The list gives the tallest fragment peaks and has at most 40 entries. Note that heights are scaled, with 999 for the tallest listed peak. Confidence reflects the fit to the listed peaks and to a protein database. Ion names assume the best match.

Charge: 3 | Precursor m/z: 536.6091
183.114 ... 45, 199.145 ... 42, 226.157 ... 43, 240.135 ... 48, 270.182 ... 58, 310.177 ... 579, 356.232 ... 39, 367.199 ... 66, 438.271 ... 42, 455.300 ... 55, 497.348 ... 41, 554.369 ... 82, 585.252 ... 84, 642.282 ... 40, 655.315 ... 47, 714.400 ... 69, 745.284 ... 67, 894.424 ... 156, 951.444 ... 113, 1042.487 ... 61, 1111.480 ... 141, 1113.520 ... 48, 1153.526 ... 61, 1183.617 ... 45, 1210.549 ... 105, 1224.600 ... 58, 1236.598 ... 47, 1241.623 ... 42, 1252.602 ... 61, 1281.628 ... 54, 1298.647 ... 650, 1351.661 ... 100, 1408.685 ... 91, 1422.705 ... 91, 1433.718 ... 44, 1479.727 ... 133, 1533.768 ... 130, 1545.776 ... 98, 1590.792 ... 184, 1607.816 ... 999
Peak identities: none
Candidate: none found
Precursor neutral mass: 1606.805 Da

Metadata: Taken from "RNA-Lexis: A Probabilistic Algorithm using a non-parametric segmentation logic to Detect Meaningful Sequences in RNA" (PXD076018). Sample origin: Homo sapiens. Digestion protease: trypsin. Spectra were acquired on Orbitrap Exploris 480. Fragment m/z values are singly charged equivalents where a charge could be assigned, and as recorded otherwise.